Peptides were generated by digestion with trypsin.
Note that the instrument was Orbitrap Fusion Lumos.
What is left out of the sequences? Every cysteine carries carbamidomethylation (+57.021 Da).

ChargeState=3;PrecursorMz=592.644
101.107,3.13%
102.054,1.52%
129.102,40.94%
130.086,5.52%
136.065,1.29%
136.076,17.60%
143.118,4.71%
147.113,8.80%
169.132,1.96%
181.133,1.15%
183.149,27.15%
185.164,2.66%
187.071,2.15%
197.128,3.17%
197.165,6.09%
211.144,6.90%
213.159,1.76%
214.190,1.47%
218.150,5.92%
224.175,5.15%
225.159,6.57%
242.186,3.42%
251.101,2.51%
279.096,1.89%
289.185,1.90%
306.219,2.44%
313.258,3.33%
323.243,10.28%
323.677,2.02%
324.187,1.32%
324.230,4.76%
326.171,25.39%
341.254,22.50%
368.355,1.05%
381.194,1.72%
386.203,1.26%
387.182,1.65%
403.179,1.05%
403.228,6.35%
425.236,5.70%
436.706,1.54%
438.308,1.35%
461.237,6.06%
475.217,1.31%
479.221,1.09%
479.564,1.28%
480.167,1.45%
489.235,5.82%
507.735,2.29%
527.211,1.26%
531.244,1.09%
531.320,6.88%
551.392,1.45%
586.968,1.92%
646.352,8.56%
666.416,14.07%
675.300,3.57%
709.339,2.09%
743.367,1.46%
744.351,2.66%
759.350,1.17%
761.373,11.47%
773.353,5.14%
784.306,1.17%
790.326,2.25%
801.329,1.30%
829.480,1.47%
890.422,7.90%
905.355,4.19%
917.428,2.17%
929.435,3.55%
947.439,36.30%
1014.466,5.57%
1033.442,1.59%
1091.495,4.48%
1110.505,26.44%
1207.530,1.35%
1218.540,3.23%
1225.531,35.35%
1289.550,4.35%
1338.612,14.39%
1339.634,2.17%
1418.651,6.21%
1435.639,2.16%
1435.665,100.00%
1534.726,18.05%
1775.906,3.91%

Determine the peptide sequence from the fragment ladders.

The neutral mass calculated from the precursor m/z 592.644 and charge 3+ is 1774.910 Da.

y series, read from the C-terminus, starting from water plus a proton (19.018):
y1 147.113: +128.095 = K
y2 218.150: +71.037 = A
y3 289.185: +71.035 = A
y4 403.228: +114.043 = N
y5 531.320: +128.092 = K
y6 646.352: +115.032 = D
y7 761.373: +115.021 = D
y8 890.422: +129.049 = E
y9 947.439: +57.017 = G
y10 1110.505: +163.066 = Y
y11 1225.531: +115.026 = D
y12 1338.612: +113.081 = L/I
y13 1435.665: +97.053 = P
y14 1534.726: +99.061 = V
Last y -> MH+ (whole peptide): 241.19 = a mass that would fit K + L/I

In the b series, reading runs from the N-terminus and begins at a proton (1.007):
b2 242.186: +241.179 = a mass that would fit K + L/I
b3 341.254: +99.068 = V
b4 438.308: +97.054 = P
b5 551.392: +113.084 = L/I
b6 666.416: +115.024 = D
b7 829.480: +163.064 = Y

Sequence with mass gaps: [241.179 Da]VPLDYGEDDKNAAK. Any L could be I.

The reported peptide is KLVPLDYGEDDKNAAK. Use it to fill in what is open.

- KL: calculated 241.179, observed 241.179
Total: 1774.910 Da calculated, 1774.910 Da from the precursor.

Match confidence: firm
Marked peaks: 101.107 (a1), 102.054 (immonium E), 129.102 (y1-H2O), 130.086 (y1-NH3), 136.076 (immonium Y), 147.113 (y1), 169.132 (int. VP-CO), 185.164 (int. LV-CO), 187.071 (int. GE), 197.128 (int. VP), 211.144 (b4-NH3^2), 213.159 (int. LV), 214.190 (a2), 218.150 (y2), 224.175 (b2-H2O), 225.159 (b2-NH3), 242.186 (b2), 251.101 (int. DY-CO), 279.096 (int. DY), 289.185 (y3), 313.258 (a3), 323.243 (b3-H2O), 323.677 (y6^2), 324.230 (b3-NH3), 326.171 (int. PLD), 341.254 (b3), 381.194 (y7^2), 386.203 (y4-NH3), 403.228 (y4), 425.236 (int. VPLD), 436.706 (y8-H2O^2), 438.308 (b4), 489.235 (int. PLDY), 531.320 (y5), 551.392 (b5), 586.968 (precursor-NH3^3), 646.352 (y6), 666.416 (b6), 675.300 (int. PLDYGE), 709.339 (y13-H2O^2), 743.367 (y7-H2O), 744.351 (y7-NH3), 759.350 (y14-NH3^2), 761.373 (y7), 829.480 (b7), 890.422 (y8), 929.435 (y9-H2O), 947.439 (y9), 1110.505 (y10), 1207.530 (y11-H2O), 1225.531 (y11), 1338.612 (y12), 1418.651 (y13-NH3), 1435.665 (y13), 1534.726 (y14), 1775.906 (precursor)